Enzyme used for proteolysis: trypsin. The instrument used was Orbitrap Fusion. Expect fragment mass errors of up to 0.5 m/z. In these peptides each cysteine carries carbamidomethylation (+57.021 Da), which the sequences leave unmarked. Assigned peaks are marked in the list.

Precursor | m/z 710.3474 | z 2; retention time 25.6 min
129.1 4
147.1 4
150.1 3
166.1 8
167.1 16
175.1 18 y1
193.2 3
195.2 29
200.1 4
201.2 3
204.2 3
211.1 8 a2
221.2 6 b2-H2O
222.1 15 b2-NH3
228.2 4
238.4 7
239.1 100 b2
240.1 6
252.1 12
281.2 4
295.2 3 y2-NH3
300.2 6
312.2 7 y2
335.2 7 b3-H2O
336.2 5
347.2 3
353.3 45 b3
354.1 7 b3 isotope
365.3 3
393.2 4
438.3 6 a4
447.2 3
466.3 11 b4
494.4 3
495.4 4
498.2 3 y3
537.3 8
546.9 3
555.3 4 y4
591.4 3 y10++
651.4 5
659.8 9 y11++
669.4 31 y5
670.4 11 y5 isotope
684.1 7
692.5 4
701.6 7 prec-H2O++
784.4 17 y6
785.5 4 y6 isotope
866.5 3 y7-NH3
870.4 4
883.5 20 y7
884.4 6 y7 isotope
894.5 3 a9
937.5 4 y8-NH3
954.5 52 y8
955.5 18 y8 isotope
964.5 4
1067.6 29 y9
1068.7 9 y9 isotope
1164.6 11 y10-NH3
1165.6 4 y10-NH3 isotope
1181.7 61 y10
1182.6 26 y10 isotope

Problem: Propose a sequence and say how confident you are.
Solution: THNIAVDNGWHR
Estimated confidence: very high

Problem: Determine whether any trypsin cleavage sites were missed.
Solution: Zero.